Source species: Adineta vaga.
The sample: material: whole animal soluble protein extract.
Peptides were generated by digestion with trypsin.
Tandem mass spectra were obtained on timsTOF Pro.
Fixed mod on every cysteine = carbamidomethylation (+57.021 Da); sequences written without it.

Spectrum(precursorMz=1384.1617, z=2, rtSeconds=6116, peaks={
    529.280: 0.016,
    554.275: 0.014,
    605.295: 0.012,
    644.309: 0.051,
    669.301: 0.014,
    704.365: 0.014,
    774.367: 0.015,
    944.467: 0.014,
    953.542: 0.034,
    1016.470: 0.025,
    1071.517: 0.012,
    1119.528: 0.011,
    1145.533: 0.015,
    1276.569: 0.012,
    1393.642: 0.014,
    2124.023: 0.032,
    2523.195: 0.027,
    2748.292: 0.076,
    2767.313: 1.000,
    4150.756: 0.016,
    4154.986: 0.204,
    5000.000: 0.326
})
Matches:
1) IMANVDPTQTGFVTFESFLDFMTR (90%)
Molecular formula: C125H187N29O38S2 | Precursor error: +2.0 ppm | Neutral mass: 2766.309 Da | Stretches of unproven order: I1-M2, A3-V5, P7-T10, G11-V13, T14-F15, E16-L19, F21-R24
Labelled peaks: 554.275 is y4; 669.301 is y5 +D; 1145.533 is y9; 1393.642 is y11 +TF; 2124.023 is y18; 2523.195 is y22; 529.280 is b5; 644.309 is b6 +D; 1071.517 is b10; 2767.313 is precursor